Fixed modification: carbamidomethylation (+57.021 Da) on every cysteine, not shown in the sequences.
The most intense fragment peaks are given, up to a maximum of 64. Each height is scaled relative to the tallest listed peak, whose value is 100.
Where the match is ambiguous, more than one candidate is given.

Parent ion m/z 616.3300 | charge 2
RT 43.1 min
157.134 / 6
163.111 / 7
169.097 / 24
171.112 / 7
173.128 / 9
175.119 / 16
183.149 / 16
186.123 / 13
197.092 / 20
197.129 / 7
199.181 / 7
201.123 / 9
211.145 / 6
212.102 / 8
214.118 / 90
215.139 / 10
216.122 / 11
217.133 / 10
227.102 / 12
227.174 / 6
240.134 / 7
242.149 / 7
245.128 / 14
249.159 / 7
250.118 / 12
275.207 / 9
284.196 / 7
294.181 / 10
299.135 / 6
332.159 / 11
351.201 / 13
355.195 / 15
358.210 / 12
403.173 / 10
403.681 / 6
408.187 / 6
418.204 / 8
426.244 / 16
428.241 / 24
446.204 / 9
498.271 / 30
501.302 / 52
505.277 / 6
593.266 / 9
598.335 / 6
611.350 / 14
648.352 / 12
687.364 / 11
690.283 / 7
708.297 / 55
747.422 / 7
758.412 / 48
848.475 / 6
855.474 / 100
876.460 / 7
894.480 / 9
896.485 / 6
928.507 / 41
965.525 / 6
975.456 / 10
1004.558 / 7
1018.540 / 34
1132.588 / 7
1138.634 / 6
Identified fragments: y2 +FK at 294.181, y3 +G at 351.201, y4 +F at 498.271, y5 +I at 611.350, y6 +F at 758.412, y7 +P at 855.474, y7²⁺ at 428.241, y8 +Y at 1018.540, y9 +N at 1132.588, b2 +VN at 214.118, b2-NH3 at 197.092, a2 at 186.123, int. PF-CO at 217.133, int. PF at 245.128, int. PFI at 358.210, int. PFIF at 505.277
Candidates: {"VNYPFIFGFK": 0.99}
Elemental formula: C64H86N12O13
Monoisotopic mass: 1230.6437 Da
Mass error: +1.4 ppm
Explained intensity: 45%
Bond coverage: 8 of 9
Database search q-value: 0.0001
Neutral mass: 1230.645 Da
Residues the ladder does not order: F9-K10
Likely interfering peptide: GIPAFVAMLGTR/2 at m/z 616.84, with b2 at 171.112, y1 at 175.119, y6 at 648.352, y7 at 747.422, y8 at 894.480, y9 at 965.525

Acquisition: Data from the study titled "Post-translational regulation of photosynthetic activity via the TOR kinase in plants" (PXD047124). The sample was sourced from Nicotiana benthamiana. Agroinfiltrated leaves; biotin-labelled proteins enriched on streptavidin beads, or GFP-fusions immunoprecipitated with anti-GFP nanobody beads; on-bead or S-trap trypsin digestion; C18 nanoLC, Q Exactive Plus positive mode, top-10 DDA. Recorded for this sample: material: leaf; treatment: biotin labelling; extract: streptavidin enrichment of biotinylated proteins. Proteolysis: trypsin. Precursors were fragmented using HCD.